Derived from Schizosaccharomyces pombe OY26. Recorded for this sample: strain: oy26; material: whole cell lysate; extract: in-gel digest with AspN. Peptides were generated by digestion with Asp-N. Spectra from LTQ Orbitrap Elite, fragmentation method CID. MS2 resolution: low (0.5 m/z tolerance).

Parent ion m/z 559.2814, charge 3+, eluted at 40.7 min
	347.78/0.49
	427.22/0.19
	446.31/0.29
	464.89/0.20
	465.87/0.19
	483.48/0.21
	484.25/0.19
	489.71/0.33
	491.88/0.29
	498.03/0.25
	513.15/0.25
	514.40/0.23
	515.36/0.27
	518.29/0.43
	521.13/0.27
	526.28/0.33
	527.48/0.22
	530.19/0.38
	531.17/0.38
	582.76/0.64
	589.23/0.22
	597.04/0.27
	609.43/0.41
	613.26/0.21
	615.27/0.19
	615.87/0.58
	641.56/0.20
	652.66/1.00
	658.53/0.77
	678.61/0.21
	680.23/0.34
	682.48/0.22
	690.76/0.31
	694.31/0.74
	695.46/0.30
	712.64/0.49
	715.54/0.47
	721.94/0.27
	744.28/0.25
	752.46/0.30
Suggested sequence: DHSKATVNEPIYSKS (near certain, 99%)
Chemical formula: C72H114N20O26
Theoretical neutral mass: 1674.8213 Da
Error: +0.6 ppm
Intensity explained: 22%
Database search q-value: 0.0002
Source protein: Alpha-1,2-mannosyltransferase alg9 (alg9, Q9P7Q9)
Precursor neutral mass: 1674.822 Da
Order not shown by the fragments: D1-H2, S3-N8, P10-I11, K14-S15
Identified fragments: y6 (694.31), y13++ (712.64), b8++ (427.22), b9++ (491.88), b11++ (597.04), b12++ (678.61), b13++ (721.94), y14+++ or b5-H2O (521.13), y6 13C (695.46)